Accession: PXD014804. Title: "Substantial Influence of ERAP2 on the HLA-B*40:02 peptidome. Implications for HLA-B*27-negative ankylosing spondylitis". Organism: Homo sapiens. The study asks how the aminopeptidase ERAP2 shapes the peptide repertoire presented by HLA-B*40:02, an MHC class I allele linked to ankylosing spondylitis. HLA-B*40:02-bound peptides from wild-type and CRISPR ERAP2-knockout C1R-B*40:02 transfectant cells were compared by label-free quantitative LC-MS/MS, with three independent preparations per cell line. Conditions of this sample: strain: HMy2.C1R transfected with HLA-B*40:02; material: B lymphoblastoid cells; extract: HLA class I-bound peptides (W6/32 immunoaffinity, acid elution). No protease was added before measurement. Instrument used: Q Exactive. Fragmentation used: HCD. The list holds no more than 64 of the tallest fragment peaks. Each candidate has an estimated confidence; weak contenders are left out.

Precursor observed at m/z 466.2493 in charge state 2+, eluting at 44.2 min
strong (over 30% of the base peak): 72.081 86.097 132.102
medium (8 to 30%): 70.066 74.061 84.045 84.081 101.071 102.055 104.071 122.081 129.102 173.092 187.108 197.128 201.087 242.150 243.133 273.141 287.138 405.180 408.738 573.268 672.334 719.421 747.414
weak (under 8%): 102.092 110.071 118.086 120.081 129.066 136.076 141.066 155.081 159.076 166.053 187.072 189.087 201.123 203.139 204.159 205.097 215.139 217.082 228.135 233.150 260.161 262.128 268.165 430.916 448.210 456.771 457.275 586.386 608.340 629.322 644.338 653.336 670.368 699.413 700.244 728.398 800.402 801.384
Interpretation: KEM(+15.99)PAVQL
Confidence: 98%
Modified residues: oxidation on M3
Calculated mass: 930.4845 Da
Mass error: -0.4 ppm
Matched intensity: 59%
Bond coverage: 4 of 7
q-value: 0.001
Neutral mass: 930.484 Da
Fragment assignments:
70.066: P immonium
72.081: V immonium
84.045: E-H2O immonium
84.081: K-NH3 immonium
86.097: L/I immonium
101.071: Q immonium
102.055: E immonium
132.102: y(1)
228.135: VQ internal
242.150: y(2)-H2O
243.133: y(2)-NH3
260.161: y(2)
268.165: PAV internal
287.138: b(5)^2
405.180: b(3)
573.268: b(5)
608.340: b(6)-CH4SO
672.334: b(6)
800.402: b(7)